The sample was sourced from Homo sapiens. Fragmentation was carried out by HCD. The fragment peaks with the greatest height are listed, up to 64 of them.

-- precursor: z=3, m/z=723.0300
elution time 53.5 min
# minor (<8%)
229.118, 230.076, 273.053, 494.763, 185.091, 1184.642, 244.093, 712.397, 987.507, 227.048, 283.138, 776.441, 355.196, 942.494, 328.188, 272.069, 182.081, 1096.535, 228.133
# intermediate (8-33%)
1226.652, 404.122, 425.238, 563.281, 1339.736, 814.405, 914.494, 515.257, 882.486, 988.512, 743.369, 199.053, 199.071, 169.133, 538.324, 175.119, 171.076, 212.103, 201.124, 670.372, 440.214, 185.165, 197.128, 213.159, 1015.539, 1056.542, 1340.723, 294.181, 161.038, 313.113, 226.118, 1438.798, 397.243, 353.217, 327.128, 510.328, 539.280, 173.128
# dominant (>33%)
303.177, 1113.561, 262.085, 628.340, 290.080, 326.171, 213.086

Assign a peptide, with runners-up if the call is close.
C(cam)ENPDIVLIGNKADLPDQR
Certainty: 99%
Other candidates: none

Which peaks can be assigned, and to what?
175.119 → y1
303.177 → y2
515.257 → y4
628.340 → y5
743.369 → y6
814.405 → y7
942.494 → y8
1056.542 → y9
1113.561 → y10
1226.652 → y11
1339.736 → y12
670.372 → y12²⁺
1438.798 → y13
776.441 → y14²⁺
882.486 → y16²⁺
290.080 → b2
404.122 → b3
1096.535 → y10-NH3
272.069 → b2-H2O
262.085 → a2
185.091 → PD-CO internal
185.165 → IV-CO internal
201.124 → DI-CO internal
212.103 → NP internal
213.086 → PD internal
213.159 → IV internal
229.118 → DI internal
244.093 → EN internal
326.171 → PDI internal
327.128 → NPD internal
328.188 → DIV internal
425.238 → PDIV internal
440.214 → NPDI internal
538.324 → PDIVL internal

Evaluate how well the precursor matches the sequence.
Since the calculated m/z is 723.0319, the error works out to -2.6 ppm.

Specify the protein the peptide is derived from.
Ras-related protein Rab-27B (RAB27B, O00194), residues 123 to 141.